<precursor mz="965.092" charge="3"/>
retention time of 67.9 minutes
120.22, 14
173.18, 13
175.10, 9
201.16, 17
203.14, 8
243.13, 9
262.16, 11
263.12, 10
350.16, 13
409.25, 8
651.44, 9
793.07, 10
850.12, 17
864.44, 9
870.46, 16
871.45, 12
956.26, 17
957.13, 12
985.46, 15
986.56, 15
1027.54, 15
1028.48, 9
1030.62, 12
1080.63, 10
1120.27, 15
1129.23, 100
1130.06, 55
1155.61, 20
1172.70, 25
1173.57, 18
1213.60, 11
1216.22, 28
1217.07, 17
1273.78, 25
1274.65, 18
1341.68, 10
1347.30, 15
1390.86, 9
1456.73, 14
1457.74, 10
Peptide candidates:
  LSFDSSPTSSTDGHS[-18.0106]SYGLDSGFCTISR | long shot
  LSFDSSPTSSTDGHSS[-18.0106]YGLDSGFCTISR | long shot
  LSFDSSPTSSTD[-18.0106]GHSSYGLDSGFCTISR | long shot
  LSFDSSPTSST[-18.0106]DGHSSYGLDSGFCTISR | long shot
Peak labels, assuming the first:
120.22, 14 (immonium F)
173.18, 13 (a2)
175.10, 9 (y1)
201.16, 17 (b2)
203.14, 8 (unassigned)
243.13, 9 (unassigned)
262.16, 11 (y2)
263.12, 10 (unassigned)
350.16, 13 (unassigned)
409.25, 8 (unassigned)
651.44, 9 (unassigned)
793.07, 10 (unassigned)
850.12, 17 (unassigned)
864.44, 9 (unassigned)
870.46, 16 (y8)
871.45, 12 (unassigned)
956.26, 17 (unassigned)
957.13, 12 (unassigned)
985.46, 15 (y9)
986.56, 15 (unassigned)
1027.54, 15 (unassigned)
1028.48, 9 (unassigned)
1030.62, 12 (unassigned)
1080.63, 10 (y21²⁺ or y10-H2O)
1120.27, 15 (y22-H2O²⁺)
1129.23, 100 (y22²⁺)
1130.06, 55 (unassigned)
1155.61, 20 (y11)
1172.70, 25 (y23²⁺)
1173.57, 18 (unassigned)
1213.60, 11 (unassigned)
1216.22, 28 (y24²⁺)
1217.07, 17 (unassigned)
1273.78, 25 (y25²⁺)
1274.65, 18 (unassigned)
1341.68, 10 (unassigned)
1347.30, 15 (y26²⁺)
1390.86, 9 (y27²⁺)
1456.73, 14 (y14-H2O)
1457.74, 10 (y14-H2O isotope)

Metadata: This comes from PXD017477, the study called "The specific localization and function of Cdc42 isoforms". Material from Homo sapiens was analysed. Sample conditions: strain: HEK; material: cell lysate; extract: GFP-Trap immunoprecipitation, on-bead trypsin/LysC digest; time: 2 days after transfection. Proteins were cut into peptides with trypsin. Spectra from Orbitrap Fusion, fragmentation method HCD. Expect fragment mass errors of up to 0.5 m/z.